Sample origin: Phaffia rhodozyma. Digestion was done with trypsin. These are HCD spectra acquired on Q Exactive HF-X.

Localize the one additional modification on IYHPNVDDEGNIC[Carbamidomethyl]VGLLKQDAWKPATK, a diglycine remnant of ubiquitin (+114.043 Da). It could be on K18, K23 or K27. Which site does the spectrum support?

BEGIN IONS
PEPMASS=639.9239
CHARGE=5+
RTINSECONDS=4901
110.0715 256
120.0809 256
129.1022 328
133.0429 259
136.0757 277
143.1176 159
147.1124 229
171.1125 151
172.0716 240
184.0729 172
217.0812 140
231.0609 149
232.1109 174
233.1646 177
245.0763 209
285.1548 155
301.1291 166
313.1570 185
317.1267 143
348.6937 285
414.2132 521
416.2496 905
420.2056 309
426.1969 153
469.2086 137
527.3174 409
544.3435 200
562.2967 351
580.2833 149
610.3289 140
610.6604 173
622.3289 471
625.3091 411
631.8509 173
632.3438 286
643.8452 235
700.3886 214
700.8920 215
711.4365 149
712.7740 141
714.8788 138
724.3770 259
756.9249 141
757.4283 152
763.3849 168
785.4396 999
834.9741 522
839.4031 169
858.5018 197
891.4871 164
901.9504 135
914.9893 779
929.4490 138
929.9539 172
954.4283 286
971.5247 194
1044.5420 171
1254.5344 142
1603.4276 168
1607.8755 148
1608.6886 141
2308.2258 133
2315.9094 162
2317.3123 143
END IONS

The location is K18: IYHPNVDDEGNIC[Carbamidomethyl]VGLLK[GG]QDAWKPATK. y5 at 544.3435 and y9 at 1044.5420 can be matched with the modification on K18, but not with it on K23. With the modification on K18 there is a fit to y1 at 147.1124, y4 at 416.2496 and y5 at 544.3435; with it on K27 there is not.

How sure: 0.99
Matched peaks:
ion	m/z
y13 2+	785.4396
y4	416.2496
y15 2+	914.9893
y14 2+	834.9741
b3	414.2132
b5	625.3091
y5-NH3	527.3174
y1-H2O	129.1022
b7 2+	420.2056
b8	954.4283
immonium Y	136.0757
b6	724.3770
immonium C(cam)	133.0429
immonium H	110.0715
int. GN	172.0716
y10 2+	643.8452
y1	147.1124
y11 2+ isotope	700.8920
y11 2+	700.3886
int. DE	245.0763
y5	544.3435
y16 2+	971.5247
b5 2+	313.1570
y15 3+ isotope	610.6604
y9	1044.5420
b7	839.4031
int. YH	301.1291
int. GL-CO	143.1176
int. GNI	285.1548
int. PNVD	426.1969
y12 2+ isotope	757.4283
int. GL	171.1125
int. DD	231.0609
int. C[Carbamidomethyl]VG	317.1267
b11	1254.5344
y12 2+	756.9249
int. DE-CO	217.0812
y15 3+	610.3289
b8-NH3 2+	469.2086